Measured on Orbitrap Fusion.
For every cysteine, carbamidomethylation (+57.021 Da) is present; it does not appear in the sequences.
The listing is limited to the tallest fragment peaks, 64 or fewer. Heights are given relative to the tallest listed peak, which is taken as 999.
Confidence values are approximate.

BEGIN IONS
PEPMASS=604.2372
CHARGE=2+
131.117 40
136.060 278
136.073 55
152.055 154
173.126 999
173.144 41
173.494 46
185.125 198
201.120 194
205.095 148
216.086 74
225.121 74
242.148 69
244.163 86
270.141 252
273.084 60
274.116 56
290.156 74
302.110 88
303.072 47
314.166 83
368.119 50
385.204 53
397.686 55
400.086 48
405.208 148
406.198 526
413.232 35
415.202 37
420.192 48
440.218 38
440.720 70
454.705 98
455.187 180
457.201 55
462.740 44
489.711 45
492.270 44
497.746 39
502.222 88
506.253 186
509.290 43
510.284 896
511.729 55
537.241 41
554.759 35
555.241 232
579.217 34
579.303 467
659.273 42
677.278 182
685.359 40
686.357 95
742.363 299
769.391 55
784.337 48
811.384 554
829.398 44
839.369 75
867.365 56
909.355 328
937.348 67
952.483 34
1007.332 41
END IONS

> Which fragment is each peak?
136.07 (immonium Y), 173.13 (a2), 185.13 (y1), 201.12 (b2), 270.14 (b3-H3PO4), 290.16 (y5-H3PO4++), 314.17 (y2), 368.12 (b3), 413.23 (y3), 455.19 (y7-H3PO4++), 492.27 (y4-H2O), 510.28 (y4), 511.73 (y8-H3PO4++), 555.24 (precursor-H3PO4++), 579.30 (y5-H3PO4), 659.27 (y5-H2O), 677.28 (y5), 742.36 (y6-H3PO4), 909.36 (y7-H3PO4), 1007.33 (y7)

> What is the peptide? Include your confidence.
SLS[Phospho]YS[Phospho]PVER[Label:13C(6)15N(4)] 99%

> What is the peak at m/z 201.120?
The annotation at m/z 201.120 is b2, which stands for the first 2 residues (SL), charge 1+.